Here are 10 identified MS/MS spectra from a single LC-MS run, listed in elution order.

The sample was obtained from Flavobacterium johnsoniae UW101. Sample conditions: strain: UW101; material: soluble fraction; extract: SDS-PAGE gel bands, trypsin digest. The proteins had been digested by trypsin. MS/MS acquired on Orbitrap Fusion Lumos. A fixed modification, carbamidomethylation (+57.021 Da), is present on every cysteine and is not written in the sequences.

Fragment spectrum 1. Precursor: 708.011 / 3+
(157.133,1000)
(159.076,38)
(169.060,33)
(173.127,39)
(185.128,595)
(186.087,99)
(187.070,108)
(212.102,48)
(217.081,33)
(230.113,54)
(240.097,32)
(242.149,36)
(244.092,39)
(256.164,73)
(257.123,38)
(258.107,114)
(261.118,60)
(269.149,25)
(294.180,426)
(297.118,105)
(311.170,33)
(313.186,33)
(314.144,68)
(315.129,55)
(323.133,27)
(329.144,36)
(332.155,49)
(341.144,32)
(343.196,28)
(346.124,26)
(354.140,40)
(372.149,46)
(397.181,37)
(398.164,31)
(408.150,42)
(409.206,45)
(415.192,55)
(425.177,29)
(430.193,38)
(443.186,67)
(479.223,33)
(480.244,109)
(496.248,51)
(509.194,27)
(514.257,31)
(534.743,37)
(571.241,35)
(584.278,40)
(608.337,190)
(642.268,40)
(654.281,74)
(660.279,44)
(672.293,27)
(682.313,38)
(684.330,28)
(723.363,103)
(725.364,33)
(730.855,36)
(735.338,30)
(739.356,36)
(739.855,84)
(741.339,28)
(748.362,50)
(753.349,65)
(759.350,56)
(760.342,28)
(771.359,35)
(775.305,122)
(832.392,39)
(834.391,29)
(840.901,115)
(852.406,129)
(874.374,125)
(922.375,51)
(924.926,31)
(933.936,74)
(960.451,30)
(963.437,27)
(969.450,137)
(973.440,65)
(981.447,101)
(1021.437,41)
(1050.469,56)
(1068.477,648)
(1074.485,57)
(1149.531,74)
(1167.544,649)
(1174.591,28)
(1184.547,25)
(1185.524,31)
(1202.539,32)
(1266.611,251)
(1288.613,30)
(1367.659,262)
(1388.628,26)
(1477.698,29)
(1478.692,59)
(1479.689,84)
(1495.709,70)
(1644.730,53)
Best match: ALAGEGQQTVVSEEDKADFK [0.99]
Calculated monoisotopic mass: 2121.0226 Da; Share of listed intensity explained: 78%; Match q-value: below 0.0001
Annotated peaks: 157.133 is a(2) | 1167.544 is y(10) | 1068.477 is y(9) | 185.128 is b(2) | 294.180 is y(2) | 1367.659 is y(12) | 1266.611 is y(11) | 608.337 is y(5) | 969.450 is y(18)(2+) | 852.406 is y(7) | 840.901 is y(15)(2+) | 258.107 is int AGE | 480.244 is y(4) | 187.070 is int GE | 297.118 is int EGQ-H2O | 723.363 is y(6) | 981.447 is y(8) | 186.087 is int GQ | 739.855 is y(13)-NH3(2+) | 1479.689 is y(13)-NH3+i | 1149.531 is y(10)-H2O | 933.936 is y(17)(2+) | 256.164 is b(3) | 1495.709 is y(13) | 314.144 is int GQQ | 443.186 is int EGQQ | 1478.692 is y(13)-NH3 | 1050.469 is y(9)-H2O | 415.192 is int GQQT | 315.129 is int EGQ | 230.113 is int QT | 748.362 is y(13)(2+) | 212.102 is int QT-H2O | 372.149 is int GEGQ | 409.206 is y(3) | 584.278 is y(10)(2+) | 244.092 is int GEG | 832.392 is y(15)-NH3(2+) | 257.123 is int QQ | 430.193 is int DKAD | 159.076 is int GE-CO | 534.743 is y(9)(2+) | 242.149 is int LAG | 739.356 is y(13)-H2O(2+) | 313.186 is b(4) | 169.060 is int GE-H2O | 217.081 is int SE | 240.097 is int AGE-H2O | 924.926 is y(17)-H2O(2+) | 960.451 is y(18)-H2O(2+) | 1477.698 is y(13)-H2O | 834.391 is y(7)-H2O | 684.330 is y(12)(2+) | 963.437 is y(8)-H2O | 346.124 is int SEE

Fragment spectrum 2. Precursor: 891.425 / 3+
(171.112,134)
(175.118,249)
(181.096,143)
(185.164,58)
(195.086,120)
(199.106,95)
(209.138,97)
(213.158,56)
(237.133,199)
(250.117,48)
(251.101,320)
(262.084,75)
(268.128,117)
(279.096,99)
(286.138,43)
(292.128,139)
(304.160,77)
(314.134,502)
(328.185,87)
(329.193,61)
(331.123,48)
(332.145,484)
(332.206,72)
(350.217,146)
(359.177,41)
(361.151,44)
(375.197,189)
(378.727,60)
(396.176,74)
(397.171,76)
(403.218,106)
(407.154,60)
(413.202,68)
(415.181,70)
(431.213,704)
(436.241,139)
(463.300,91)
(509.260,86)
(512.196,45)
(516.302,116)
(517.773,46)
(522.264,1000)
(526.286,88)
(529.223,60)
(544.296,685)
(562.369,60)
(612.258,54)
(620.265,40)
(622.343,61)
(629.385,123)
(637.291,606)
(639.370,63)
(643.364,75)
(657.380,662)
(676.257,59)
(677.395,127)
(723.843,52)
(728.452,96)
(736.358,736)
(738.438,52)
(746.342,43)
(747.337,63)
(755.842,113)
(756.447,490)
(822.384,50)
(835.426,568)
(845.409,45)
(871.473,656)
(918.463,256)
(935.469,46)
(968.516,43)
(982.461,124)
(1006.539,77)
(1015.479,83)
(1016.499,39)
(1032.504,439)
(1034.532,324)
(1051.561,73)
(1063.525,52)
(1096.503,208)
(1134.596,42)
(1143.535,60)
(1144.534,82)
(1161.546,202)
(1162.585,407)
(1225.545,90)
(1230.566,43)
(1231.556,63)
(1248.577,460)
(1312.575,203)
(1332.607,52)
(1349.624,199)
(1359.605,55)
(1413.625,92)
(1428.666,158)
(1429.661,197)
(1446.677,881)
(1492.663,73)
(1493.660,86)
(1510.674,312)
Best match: GHHVILVDYQPTSENM(ox)VVDFAER [0.95]
Calculated monoisotopic mass: 2671.2701 Da; Share of listed intensity explained: 88%; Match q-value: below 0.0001
Annotated peaks: 522.264 is y(4) | 1446.677 is y(13)-CH4SO | 736.358 is y(6) | 431.213 is b(4) | 544.296 is b(5) | 657.380 is b(6) | 871.473 is b(8) | 637.291 is y(5) | 835.426 is y(7) | 314.134 is b(3)-H2O | 756.447 is b(7) | 332.145 is b(3) | 1248.577 is y(11)-CH4SO | 1032.504 is y(9)-CH4SO | 1162.585 is b(10) | 1034.532 is b(9) | 251.101 is int DY-CO | 1510.674 is y(13) | 918.463 is y(8)-CH4SO | 175.118 is y(1) | 1096.503 is y(9) | 1312.575 is y(11) | 1161.546 is y(10)-CH4SO | 237.133 is int HV | 1349.624 is y(12)-CH4SO | 375.197 is y(3) | 350.217 is int HVI | 181.096 is int PT-H2O | 292.128 is int YQ | 436.241 is b(8)(2+) | 171.112 is int PT-CO | 982.461 is y(8) | 629.385 is a(6) | 195.086 is b(2) | 268.128 is int PTS-H2O | 516.302 is a(5) | 755.842 is y(13)(2+) | 403.218 is a(4) | 279.096 is int DY | 209.138 is int HV-CO | 728.452 is a(7) | 199.106 is int PT | 1413.625 is y(12) | 463.300 is int HVIL | 1225.545 is y(10) | 526.286 is b(5)-H2O | 328.185 is int LVD | 1493.660 is y(13)-NH3 | 1006.539 is a(9) | 304.160 is y(2) | 262.084 is int NM(ox) | 1492.663 is y(13)-H2O | 415.181 is int PTSE | 413.202 is b(4)-H2O | 639.370 is b(6)-H2O | 329.193 is b(6)(2+) | 378.727 is b(7)(2+) | 529.223 is int PTSEN | 407.154 is int DYQ | 676.257 is int PTSENM(ox) | 185.164 is int VI-CO | 213.158 is int VI | 723.843 is y(13)-CH4SO(2+) | 738.438 is b(7)-H2O | 331.123 is int SEN | 517.773 is b(9)(2+) | 361.151 is int NM(ox)V | 286.138 is int PTS | 1134.596 is a(10) | 620.265 is y(5)-NH3

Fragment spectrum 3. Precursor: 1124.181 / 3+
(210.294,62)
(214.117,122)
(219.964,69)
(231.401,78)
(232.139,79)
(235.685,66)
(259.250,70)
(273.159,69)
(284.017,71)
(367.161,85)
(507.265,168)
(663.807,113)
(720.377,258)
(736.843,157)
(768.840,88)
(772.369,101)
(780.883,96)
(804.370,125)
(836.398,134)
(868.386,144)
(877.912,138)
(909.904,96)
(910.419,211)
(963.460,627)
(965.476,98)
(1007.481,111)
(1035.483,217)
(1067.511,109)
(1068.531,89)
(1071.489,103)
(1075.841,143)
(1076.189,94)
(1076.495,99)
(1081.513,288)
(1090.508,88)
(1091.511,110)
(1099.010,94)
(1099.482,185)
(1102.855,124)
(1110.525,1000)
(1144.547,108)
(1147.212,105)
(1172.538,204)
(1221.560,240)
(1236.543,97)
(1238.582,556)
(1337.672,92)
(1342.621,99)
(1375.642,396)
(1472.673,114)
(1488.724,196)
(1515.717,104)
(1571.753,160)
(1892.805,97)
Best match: GYM(ox)DFRDVVHATQAQM(ox)LHQFGGENVFQGR [0.90]
Calculated monoisotopic mass: 3369.5408 Da; Share of listed intensity explained: 58%; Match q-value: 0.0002
Annotated peaks: 1110.525 is y(10) | 963.460 is y(9) | 1238.582 is y(11) | 1375.642 is y(12) | 720.377 is y(6) | 1221.560 is y(11)-NH3 | 1035.483 is b(9)-CH4SO | 1172.538 is b(10)-CH4SO | 1488.724 is y(13) | 1099.482 is b(9) | 507.265 is y(4) | 1571.753 is y(14)-CH4SO | 868.386 is b(15)(2+) | 804.370 is b(14)(2+) | 1102.855 is p-CH4SO(3+) | 214.117 is int NV | 1071.489 is a(9) | 1236.543 is b(10) | 768.840 is b(13)(2+) | 232.139 is y(2)

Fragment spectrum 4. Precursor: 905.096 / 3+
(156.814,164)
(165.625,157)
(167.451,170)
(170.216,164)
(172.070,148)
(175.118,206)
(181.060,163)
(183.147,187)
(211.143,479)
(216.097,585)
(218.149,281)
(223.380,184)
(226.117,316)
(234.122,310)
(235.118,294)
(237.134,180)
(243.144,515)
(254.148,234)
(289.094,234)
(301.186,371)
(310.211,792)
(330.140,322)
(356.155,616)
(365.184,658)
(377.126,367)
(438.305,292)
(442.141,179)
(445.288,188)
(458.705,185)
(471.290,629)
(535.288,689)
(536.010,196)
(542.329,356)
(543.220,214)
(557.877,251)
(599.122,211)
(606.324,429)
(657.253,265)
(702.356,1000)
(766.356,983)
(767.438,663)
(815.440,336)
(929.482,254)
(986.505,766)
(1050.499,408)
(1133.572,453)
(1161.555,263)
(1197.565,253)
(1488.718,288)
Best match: SQNKPLVFSCPSGNFGNICAGIM(ox)AK [0.90]
Calculated monoisotopic mass: 2712.2822 Da; Share of listed intensity explained: 65%; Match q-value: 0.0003
Annotated peaks: 702.356 is y(7)-CH4SO | 766.356 is y(7) | 310.211 is int PLV | 986.505 is y(10)-CH4SO | 535.288 is y(5) | 767.438 is b(7) | 365.184 is y(3) | 471.290 is y(5)-CH4SO | 356.155 is int PSGN | 216.097 is b(2) | 1133.572 is y(11)-CH4SO | 606.324 is y(6) | 1050.499 is y(10) | 301.186 is y(3)-CH4SO | 542.329 is y(6)-CH4SO | 815.440 is y(8)-CH4SO | 330.140 is b(3) | 438.305 is int KPLV | 1488.718 is y(15)-CH4SO | 218.149 is y(2) | 929.482 is y(9)-CH4SO | 1197.565 is y(11) | 289.094 is int CAG

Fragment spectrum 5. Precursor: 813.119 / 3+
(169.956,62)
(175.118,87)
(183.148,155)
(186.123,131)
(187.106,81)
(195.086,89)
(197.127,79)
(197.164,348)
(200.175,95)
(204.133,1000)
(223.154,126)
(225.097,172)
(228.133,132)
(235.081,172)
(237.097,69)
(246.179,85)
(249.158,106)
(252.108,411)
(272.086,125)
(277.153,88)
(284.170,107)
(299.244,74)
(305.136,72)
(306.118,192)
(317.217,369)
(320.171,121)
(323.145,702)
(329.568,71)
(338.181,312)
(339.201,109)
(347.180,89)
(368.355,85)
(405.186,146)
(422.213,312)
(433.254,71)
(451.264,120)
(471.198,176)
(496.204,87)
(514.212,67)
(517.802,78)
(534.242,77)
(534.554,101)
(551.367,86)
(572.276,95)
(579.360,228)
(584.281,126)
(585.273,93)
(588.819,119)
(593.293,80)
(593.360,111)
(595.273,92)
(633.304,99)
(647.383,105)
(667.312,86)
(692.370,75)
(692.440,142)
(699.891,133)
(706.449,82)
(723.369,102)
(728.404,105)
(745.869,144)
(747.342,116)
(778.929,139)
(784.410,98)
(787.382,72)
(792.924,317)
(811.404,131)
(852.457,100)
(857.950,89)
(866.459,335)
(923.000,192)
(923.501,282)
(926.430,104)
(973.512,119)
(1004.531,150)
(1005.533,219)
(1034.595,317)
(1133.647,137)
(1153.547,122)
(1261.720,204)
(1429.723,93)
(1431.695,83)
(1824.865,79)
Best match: KILSHINLDVQHGEFIYIIGK [0.99]
Calculated monoisotopic mass: 2436.3529 Da; Share of listed intensity explained: 50%; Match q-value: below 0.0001
Annotated peaks: 204.133 is y(2) | 323.145 is int QHG | 317.217 is y(3) | 866.459 is b(15)(2+) | 792.924 is b(14)(2+) | 1034.595 is b(9) | 338.181 is int LSH | 422.213 is int VQHG | 923.501 is b(16)(2+)+i | 579.360 is b(5) | 1261.720 is b(11) | 923.000 is b(16)(2+) | 471.198 is int HGEF | 1004.531 is b(17)(2+) | 692.440 is b(6) | 699.891 is b(12)(2+) | 186.123 is y(2)-H2O | 320.171 is int LSH-H2O | 451.264 is int ILSH | 588.819 is y(10)(2+) | 593.360 is y(5) | 728.404 is b(13)(2+) | 784.410 is b(14)-NH3(2+) | 857.950 is b(15)-NH3(2+) | 551.367 is a(5) | 706.449 is y(6) | 187.106 is y(2)-NH3 | 517.802 is b(9)(2+)

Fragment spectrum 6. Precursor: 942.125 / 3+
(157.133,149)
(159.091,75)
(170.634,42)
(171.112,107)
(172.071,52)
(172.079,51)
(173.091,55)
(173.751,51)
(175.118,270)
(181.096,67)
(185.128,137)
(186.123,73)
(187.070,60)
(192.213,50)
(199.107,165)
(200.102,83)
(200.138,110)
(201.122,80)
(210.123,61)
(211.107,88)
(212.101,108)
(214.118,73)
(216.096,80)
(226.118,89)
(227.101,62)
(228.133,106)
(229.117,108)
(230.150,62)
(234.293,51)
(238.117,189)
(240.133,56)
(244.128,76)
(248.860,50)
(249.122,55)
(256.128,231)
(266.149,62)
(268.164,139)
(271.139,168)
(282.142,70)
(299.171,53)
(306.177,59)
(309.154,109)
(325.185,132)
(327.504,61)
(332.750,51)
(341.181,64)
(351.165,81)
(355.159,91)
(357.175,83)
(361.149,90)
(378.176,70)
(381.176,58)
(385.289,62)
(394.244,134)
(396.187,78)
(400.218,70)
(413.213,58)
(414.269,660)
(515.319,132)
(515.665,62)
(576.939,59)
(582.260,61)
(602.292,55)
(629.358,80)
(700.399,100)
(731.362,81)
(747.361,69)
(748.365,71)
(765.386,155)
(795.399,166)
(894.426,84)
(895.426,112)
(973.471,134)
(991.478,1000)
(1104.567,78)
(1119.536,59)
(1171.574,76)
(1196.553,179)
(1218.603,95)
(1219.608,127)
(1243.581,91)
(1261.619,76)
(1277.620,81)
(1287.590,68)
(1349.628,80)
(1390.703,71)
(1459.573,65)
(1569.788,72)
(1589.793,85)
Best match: VNGVDKEFTEKDLMNIPEGATFVDR [0.90]
Calculated monoisotopic mass: 2823.3749 Da; Share of listed intensity explained: 28%; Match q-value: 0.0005
Annotated peaks: 991.478 is y(9) | 175.118 is y(1) | 271.139 is b(3) | 765.386 is y(7) | 325.185 is int NIP | 1219.608 is y(11)+i | 1218.603 is y(11) | 355.159 is int PEGA | 894.426 is y(8) | 1277.620 is y(22)(2+) | 1104.567 is y(10) | 186.123 is a(2) | 214.118 is b(2) | 748.365 is y(7)-NH3 | 400.218 is int GVDK | 1119.536 is b(10)
Apparently also in the isolation window: GPTASAGQLGATHSQALENWFANTPGLK (3+, m/z 942.13): 256.128 is b(3) | 414.269 is y(4) | 515.319 is y(5) | 629.358 is y(6) | 700.399 is y(7)

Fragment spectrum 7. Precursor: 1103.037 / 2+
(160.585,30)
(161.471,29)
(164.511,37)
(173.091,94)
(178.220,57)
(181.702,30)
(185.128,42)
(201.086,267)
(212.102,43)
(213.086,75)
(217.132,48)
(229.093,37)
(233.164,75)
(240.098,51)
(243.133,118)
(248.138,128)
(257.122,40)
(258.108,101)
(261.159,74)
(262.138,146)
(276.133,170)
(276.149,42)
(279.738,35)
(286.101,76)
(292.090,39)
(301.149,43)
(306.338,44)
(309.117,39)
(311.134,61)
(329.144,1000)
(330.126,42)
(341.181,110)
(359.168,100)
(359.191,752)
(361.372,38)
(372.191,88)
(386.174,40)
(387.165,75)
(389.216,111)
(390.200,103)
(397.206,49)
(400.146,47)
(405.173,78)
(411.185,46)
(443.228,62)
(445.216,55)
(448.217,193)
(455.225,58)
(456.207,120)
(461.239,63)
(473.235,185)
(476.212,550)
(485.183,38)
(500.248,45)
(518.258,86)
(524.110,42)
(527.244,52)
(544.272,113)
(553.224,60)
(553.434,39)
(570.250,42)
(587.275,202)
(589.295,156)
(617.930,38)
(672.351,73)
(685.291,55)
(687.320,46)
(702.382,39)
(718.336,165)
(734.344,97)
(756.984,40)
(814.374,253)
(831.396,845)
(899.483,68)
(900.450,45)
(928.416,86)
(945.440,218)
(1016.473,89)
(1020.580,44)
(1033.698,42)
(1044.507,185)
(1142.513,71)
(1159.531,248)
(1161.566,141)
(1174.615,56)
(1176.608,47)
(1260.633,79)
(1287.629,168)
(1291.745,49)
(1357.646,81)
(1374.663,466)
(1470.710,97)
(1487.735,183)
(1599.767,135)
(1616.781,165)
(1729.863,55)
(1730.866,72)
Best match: AEQFIELSKDVNPFNNPDK [0.99]
Calculated monoisotopic mass: 2204.0750 Da; Share of listed intensity explained: 78%; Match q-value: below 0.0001
Annotated peaks: 329.144 is b(3) | 831.396 is y(7) | 359.191 is y(3) | 476.212 is b(4) | 201.086 is b(2) | 814.374 is y(7)-NH3 | 1159.531 is y(10) | 945.440 is y(8) | 587.275 is y(5) | 448.217 is a(4) | 473.235 is y(4) | 1044.507 is y(9) | 1487.735 is y(13) | 276.133 is int QF | 1287.629 is y(11) | 1616.781 is y(14) | 718.336 is b(6) | 589.295 is b(5) | 262.138 is y(2) | 1161.566 is b(10) | 1599.767 is y(14)-NH3 | 248.138 is int QF-CO | 456.207 is y(4)-NH3 | 243.133 is int IE | 389.216 is int QFI | 341.181 is y(3)-H2O | 390.200 is int FIE | 258.108 is int EQ | 359.168 is int NPF | 734.344 is y(6) | 1470.710 is y(13)-NH3 | 173.091 is a(2) | 372.191 is int FIE-H2O | 928.416 is y(8)-NH3 | 518.258 is int EQFI | 1357.646 is b(12)-NH3 | 1260.633 is b(11) | 405.173 is int EQF | 213.086 is int PD | 233.164 is int FI-CO | 387.165 is int EQF-H2O | 261.159 is int FI | 1730.866 is y(15)+i | 1142.513 is y(10)-NH3 | 311.134 is b(3)-H2O | 455.225 is y(4)-H2O | 1729.863 is y(15) | 685.291 is int PFNNPD | 240.098 is int EQ-H2O | 900.450 is b(8)-H2O | 301.149 is a(3) | 212.102 is int NP | 570.250 is y(5)-NH3 | 229.093 is int NN

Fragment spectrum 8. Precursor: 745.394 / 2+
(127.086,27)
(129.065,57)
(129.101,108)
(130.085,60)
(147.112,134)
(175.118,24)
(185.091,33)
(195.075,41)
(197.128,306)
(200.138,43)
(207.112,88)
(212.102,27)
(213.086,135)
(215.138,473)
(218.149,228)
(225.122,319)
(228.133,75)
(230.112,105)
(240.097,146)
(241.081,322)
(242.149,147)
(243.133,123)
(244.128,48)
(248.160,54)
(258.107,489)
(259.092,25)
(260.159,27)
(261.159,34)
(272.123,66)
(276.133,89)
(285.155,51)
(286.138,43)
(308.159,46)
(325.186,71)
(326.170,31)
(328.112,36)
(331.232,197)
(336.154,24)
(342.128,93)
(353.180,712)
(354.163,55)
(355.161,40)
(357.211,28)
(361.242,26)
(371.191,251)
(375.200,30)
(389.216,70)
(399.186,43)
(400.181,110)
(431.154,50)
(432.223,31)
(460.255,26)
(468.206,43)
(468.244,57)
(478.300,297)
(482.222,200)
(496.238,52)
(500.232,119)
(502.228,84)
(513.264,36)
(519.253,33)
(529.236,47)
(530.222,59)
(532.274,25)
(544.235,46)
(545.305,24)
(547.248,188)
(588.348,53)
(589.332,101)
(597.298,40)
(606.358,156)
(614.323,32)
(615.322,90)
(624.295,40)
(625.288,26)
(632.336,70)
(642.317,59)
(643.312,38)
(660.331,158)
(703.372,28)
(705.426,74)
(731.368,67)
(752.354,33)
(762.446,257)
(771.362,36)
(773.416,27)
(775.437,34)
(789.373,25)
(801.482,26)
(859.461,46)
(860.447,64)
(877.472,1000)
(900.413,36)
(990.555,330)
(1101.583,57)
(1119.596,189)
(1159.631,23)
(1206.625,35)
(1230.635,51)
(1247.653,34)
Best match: SFPDELANGVVITK [0.90]
Calculated monoisotopic mass: 1488.7824 Da; Share of listed intensity explained: 5%; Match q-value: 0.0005
Annotated peaks: 147.112 is y(1) | 129.101 is y(1)-H2O | 207.112 is a(2) | 130.085 is y(1)-NH3 | 248.160 is y(2) | 357.211 is y(7)-NH3(2+) | 801.482 is y(8) | 361.242 is y(3)

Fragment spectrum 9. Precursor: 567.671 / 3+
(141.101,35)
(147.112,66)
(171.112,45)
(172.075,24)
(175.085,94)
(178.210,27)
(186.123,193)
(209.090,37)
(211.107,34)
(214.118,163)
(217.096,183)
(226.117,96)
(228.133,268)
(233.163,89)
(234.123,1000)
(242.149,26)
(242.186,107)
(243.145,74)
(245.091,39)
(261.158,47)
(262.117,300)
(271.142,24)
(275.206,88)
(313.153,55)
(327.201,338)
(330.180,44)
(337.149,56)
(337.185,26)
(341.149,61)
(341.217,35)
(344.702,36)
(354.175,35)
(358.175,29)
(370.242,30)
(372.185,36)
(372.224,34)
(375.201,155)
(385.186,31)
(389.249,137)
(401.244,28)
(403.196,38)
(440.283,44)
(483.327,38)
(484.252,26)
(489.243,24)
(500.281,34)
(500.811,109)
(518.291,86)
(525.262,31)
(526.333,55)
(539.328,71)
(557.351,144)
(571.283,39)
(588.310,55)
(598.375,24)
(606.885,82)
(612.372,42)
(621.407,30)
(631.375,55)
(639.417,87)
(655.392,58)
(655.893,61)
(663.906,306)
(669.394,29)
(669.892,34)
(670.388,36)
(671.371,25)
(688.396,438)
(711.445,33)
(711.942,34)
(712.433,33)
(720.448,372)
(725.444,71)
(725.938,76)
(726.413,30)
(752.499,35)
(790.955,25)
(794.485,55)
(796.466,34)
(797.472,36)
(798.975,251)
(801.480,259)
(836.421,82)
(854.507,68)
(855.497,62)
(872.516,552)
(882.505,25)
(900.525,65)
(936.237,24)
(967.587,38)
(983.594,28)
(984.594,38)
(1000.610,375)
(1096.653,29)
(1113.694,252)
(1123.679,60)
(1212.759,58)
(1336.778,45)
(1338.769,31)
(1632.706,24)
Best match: NFINVLKALGLENKK [0.99]
Calculated monoisotopic mass: 1699.9985 Da; Share of listed intensity explained: 75%; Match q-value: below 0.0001
Annotated peaks: 234.123 is a(2) | 872.516 is y(8) | 688.396 is y(6) | 1000.610 is y(9) | 720.448 is y(13)(2+) | 327.201 is int INV | 663.906 is y(12)(2+) | 262.117 is b(2) | 228.133 is int IN | 801.480 is y(7) | 1113.694 is y(10) | 186.123 is int NV-CO | 214.118 is int NV | 375.201 is b(3) | 557.351 is y(10)(2+) | 389.249 is y(3) | 500.811 is y(9)(2+) | 242.186 is int LK | 233.163 is int FI-CO | 275.206 is y(2) | 518.291 is y(4) | 606.885 is y(11)(2+) | 243.145 is int NK | 854.507 is y(8)-H2O | 147.112 is y(1) | 900.525 is b(8) | 855.497 is y(8)-NH3 | 655.893 is y(12)-NH3(2+)+i | 655.392 is y(12)-NH3(2+) | 1212.759 is y(11) | 631.375 is y(5) | 588.310 is b(5) | 261.158 is int FI | 171.112 is int LG | 440.283 is int INVL | 245.091 is b(2)-NH3 | 571.283 is b(5)-NH3 | 344.702 is y(6)(2+) | 372.185 is int ENK | 670.388 is y(6)-H2O | 354.175 is int ENK-H2O | 711.942 is y(13)-NH3(2+) | 372.224 is y(3)-NH3 | 500.281 is y(4)-H2O | 711.445 is y(13)-H2O(2+) | 370.242 is int KALG | 358.175 is b(3)-NH3 | 401.244 is y(7)(2+) | 242.149 is int ALG | 671.371 is y(6)-NH3 | 598.375 is y(11)-NH3(2+) | 489.243 is b(4)

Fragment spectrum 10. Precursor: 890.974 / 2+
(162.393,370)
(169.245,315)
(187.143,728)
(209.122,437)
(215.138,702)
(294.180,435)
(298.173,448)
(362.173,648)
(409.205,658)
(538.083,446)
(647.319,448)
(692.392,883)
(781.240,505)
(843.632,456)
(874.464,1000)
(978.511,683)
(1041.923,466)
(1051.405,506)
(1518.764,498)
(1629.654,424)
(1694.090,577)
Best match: TLM(ox)INTLSQALGLDFK [0.90]
Calculated monoisotopic mass: 1779.9441 Da; Share of listed intensity explained: 53%; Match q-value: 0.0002
Annotated peaks: 874.464 is y(8)-NH3 | 692.392 is y(6) | 187.143 is a(2) | 215.138 is b(2) | 978.511 is y(9) | 409.205 is y(3) | 362.173 is b(3) | 298.173 is b(3)-CH4SO | 294.180 is y(2)